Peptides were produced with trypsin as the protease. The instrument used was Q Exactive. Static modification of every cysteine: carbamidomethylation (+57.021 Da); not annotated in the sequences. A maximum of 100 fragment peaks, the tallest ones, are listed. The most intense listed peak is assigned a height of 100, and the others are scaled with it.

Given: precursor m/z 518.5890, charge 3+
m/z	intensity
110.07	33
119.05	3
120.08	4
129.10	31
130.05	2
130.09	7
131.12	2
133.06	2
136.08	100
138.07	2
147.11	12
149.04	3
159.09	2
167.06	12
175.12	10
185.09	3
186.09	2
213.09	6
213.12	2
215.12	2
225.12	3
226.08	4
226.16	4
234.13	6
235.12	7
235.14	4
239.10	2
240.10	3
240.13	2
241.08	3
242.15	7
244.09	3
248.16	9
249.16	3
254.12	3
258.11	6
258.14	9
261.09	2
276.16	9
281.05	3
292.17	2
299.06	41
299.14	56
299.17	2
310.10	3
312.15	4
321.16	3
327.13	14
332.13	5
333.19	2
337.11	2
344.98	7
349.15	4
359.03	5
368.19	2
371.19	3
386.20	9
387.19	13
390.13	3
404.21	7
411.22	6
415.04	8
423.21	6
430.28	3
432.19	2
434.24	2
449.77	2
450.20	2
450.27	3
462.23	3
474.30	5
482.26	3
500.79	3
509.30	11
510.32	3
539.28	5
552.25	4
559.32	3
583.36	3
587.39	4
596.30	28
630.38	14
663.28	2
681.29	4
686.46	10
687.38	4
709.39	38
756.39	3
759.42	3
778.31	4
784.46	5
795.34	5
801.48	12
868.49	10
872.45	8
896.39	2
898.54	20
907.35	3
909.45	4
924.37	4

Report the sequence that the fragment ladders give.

The neutral mass of the precursor (m/z 518.5890, 3+) is 1552.745 Da.

Start at 19.018 (water plus a proton) and follow the y series from the C-terminus:
y1 147.11: +128.09 = K
y2 276.16: +129.05 = E
y3 404.21: +128.05 = Q
y5 630.38: +226.17 = a gap consistent with L/I + L/I
y6 759.42: +129.04 = E
How far from the last y ion to MH+? 794.33 = a gap of unknown composition

b ladder as read from the N-terminus, with a proton (1.007) as the base:
b2 292.17: +291.16 = a mass that would fit K + Y
b3 423.21: +131.04 = M
b4 552.25: +129.04 = E
b5 681.29: +129.04 = E
b6 795.34: +114.05 = N
b7 924.37: +129.03 = E

Partial sequence: (291.16 Da)MEENE(226.17 Da)QEK.

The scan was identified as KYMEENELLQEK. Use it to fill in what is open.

Gap 291.16 -> KY (291.158)
Gap 226.17 -> LL (226.168)
The peptide's calculated mass is 1552.744 Da.

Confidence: firm, 99%
Peak labels: [(129.10, "y1-H2O"), (130.09, "y1-NH3"), (136.08, "immonium Y"), (147.11, "y1"), (258.14, "y2-H2O"), (276.16, "y2"), (292.17, "b2"), (371.19, "internal LQE"), (386.20, "y3-H2O"), (387.19, "y3-NH3"), (390.13, "internal MEE"), (404.21, "y3"), (423.21, "b3"), (552.25, "b4"), (630.38, "y5"), (663.28, "b5-H2O"), (681.29, "b5"), (759.42, "y6"), (778.31, "b6-NH3"), (795.34, "b6"), (896.39, "a7"), (907.35, "b7-NH3"), (924.37, "b7")]